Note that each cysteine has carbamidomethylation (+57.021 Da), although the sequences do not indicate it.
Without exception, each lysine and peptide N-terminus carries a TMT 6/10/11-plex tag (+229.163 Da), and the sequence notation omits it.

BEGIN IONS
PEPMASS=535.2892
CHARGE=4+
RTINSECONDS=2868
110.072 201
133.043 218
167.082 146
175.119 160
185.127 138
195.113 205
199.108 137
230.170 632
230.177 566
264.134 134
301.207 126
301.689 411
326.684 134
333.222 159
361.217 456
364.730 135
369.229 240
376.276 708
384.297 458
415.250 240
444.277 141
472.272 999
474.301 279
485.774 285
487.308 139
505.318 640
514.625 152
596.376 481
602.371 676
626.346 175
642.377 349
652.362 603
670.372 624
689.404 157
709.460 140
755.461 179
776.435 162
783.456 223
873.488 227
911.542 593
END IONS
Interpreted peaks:
  376.276 y1+ +K
  505.318 y2+ +E
  602.371 y3+ +P
  301.689 y3++
  689.404 y4+ +S
  776.435 y5+ +S
  873.488 y6+ +P
  485.774 y7++ +P
  301.207 b1+ +A
  415.250 b3+ +GG
  472.272 b4+ +G
  670.372 b6+ +PT
  783.456 b7+ +L
  487.308 y2-H2O+
  652.362 b6-H2O+
  444.277 a4+
  642.377 a6+
  755.461 a7+
  195.113 internal-PP
  199.108 internal-PT
  133.043 immonium C(cam)
  230.170 cleaved tag
First choice: AGGGPTLQCPPPSSPEK (prob. 99%)
Modified residues: only the fixed ones
Theoretical neutral mass: 2137.1243 Da
Share of listed intensity explained: 63%
Backbone bonds with an ion: 12 of 16
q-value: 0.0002
Measured neutral mass: 2137.128 Da

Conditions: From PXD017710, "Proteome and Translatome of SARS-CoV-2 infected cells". The sample was prepared from Homo sapiens. The sample: run type: fraction series; material: cells; fraction: 4. The protease used was trypsin. Run on Q Exactive HF, fragmented with HCD.